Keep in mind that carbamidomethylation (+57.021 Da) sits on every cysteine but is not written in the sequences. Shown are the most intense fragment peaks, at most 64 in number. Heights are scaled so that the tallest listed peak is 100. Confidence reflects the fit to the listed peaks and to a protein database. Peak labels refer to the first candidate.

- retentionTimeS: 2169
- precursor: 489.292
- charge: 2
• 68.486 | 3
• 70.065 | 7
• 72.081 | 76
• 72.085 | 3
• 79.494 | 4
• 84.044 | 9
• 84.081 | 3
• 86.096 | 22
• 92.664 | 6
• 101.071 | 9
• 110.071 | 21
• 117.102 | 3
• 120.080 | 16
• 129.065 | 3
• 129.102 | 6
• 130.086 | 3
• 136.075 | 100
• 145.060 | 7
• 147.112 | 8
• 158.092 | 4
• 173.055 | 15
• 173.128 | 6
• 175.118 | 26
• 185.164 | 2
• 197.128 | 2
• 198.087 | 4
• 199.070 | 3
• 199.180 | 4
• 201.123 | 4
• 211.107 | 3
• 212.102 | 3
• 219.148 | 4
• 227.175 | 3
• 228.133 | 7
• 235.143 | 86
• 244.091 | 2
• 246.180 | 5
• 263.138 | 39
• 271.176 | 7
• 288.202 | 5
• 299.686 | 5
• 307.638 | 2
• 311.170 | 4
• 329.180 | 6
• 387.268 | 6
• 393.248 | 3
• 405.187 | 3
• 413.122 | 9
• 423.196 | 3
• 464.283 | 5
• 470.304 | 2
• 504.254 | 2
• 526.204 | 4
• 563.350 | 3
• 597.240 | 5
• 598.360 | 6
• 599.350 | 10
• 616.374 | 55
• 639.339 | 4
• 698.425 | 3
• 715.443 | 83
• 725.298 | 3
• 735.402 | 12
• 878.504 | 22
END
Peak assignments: y1 +R = 175.12 | y2 +L = 288.20 | y3 +V = 387.27 | y5 +QT = 616.37 | y6 +V = 715.44 | y7 +Y = 878.50 | b2 +VY = 263.14 | y1-NH3 = 158.09 | y2-NH3 = 271.18 | y4-H2O = 470.30 | y5-H2O = 598.36 | y5-NH3 = 599.35 | y5-H2O++ = 299.69 | a2 = 235.14 | internal TV-CO = 173.13 | internal TV = 201.12 | internal VQ = 228.13 | internal VQT-H2O = 311.17 | internal VQT = 329.18 | imm(V) = 72.08 | imm(Q-NH3) = 84.04 | imm(L/I) = 86.10 | imm(Q) = 101.07 | imm(Y) = 136.08
Best match: VYVQTVLR
Probability: 0.99
Runners-up: none in contention
Cleavages seen: 6 of 7
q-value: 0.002
Source protein: Alpha-2-macroglobulin-like protein 1 (A2ML1, A8K2U0)
Location: 1308-1315
Organism: Homo sapiens
Cleavage: one end was not made by the enzyme

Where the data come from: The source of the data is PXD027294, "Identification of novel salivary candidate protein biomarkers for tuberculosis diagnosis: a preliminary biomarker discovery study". Biological source: Homo sapiens. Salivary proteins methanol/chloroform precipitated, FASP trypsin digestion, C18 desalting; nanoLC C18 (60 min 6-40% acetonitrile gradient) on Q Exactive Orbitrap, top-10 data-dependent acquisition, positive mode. Recorded for this sample: material: saliva. Digest: trypsin. Run on Q Exactive, fragmented with HCD.